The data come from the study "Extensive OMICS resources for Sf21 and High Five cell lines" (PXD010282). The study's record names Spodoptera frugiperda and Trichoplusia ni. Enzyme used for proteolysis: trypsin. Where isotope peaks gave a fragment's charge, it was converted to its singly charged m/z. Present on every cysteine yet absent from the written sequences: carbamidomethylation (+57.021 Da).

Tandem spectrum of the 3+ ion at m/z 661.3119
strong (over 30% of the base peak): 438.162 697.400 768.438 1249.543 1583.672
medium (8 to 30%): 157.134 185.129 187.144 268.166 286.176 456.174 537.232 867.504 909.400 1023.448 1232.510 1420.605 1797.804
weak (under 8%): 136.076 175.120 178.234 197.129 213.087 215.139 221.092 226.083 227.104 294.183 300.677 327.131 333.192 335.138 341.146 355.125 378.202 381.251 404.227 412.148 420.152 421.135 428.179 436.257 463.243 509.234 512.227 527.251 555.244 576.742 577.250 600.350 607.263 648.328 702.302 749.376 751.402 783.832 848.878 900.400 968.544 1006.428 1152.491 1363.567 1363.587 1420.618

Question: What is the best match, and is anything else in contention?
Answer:
  AITIYGNPENCTNACKR - 99%

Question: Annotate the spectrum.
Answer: y10 = 1249.543 | y13 = 1583.672 | a2 = 157.134 | y8 = 1023.448 | internal IT-CO = 187.144 | y12 = 1420.605 | b3-H2O = 268.166 | b2 = 185.129 | y7 = 909.400 | b3 = 286.176 | y15 = 1797.804 | y10-NH3 = 1232.510 | y9 = 1152.491 | internal IT = 215.139 | Y immonium = 136.076 | y1 = 175.120 | internal YGN = 335.138 | y11 = 1363.587 | y13-NH3 2+ = 783.832 | y6 = 749.376 | b4-H2O = 381.251 | y5 = 648.328 | y14 2+ = 848.878 | y3 = 463.243 | internal NPE = 341.146 | internal IT-H2O = 197.129 | y8 2+ = 512.227 | y12-NH3 2+ = 702.302 | internal PE = 227.104 | y8-NH3 = 1006.428 | internal YG = 221.092 | internal TIY = 378.202

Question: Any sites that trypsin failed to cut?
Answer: The peptide has 1, after K16.